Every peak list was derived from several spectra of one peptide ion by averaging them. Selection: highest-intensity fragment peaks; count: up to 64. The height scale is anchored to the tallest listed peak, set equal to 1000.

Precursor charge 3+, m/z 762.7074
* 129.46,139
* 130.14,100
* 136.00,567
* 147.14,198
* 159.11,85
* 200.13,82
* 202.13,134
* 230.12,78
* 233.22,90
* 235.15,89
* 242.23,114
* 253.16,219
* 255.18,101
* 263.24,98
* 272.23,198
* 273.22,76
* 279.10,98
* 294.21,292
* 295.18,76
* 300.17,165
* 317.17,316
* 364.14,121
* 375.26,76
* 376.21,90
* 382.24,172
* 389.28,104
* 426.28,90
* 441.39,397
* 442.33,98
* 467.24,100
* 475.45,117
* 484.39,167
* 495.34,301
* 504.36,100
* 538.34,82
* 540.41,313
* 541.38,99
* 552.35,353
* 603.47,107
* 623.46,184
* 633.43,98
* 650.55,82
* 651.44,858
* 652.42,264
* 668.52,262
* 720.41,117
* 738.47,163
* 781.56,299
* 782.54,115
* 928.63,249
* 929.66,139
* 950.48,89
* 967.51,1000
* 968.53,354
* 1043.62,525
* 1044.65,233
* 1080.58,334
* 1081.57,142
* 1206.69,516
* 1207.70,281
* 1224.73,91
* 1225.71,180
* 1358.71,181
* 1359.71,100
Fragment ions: 147.14 y1 +K, 294.21 y2 +F, 441.39 y3 +F, 540.41 y4 +V, 668.52 y5 +Q, 781.56 y6 +L, 928.63 y7 +F, 1043.62 y8 +D, 1206.69 y9 +Y, 253.16 b2 +HD, 382.24 b3 +E, 495.34 b4 +I, 552.35 b5 +G, 651.44 b6 +V, 738.47 b7 +S, 967.51 b9 +ND, 484.39 b9++, 1080.58 b10 +L, 1358.71 b12 +YD, 130.14 y1-NH3, 650.55 y5-H2O, 235.15 b2-H2O, 364.14 b3-H2O, 633.43 b6-H2O, 720.41 b7-H2O, 950.48 b9-NH3, 475.45 b9-H2O++, 623.46 a6, 136.00 imm. Y, 442.33 y3 isotope, 541.38 y4 isotope, 652.42 b6 isotope, 782.54 y6 isotope, 929.66 y7 isotope, 968.53 b9 isotope, 1044.65 y8 isotope, 1081.57 b10 isotope, 1207.70 y9 isotope, 1359.71 b12 isotope
Suggested sequence: HDEIGVSNDLYDFLQVFFK, 0.99
Molecular formula: C107H152N24O32 | Matched intensity: 78% | Order not shown by the fragments: H1-D2, N8-D9

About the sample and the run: Organism: Zea mays. Note that fragmentation was by HCD. Fragment tolerance: 0.5 m/z.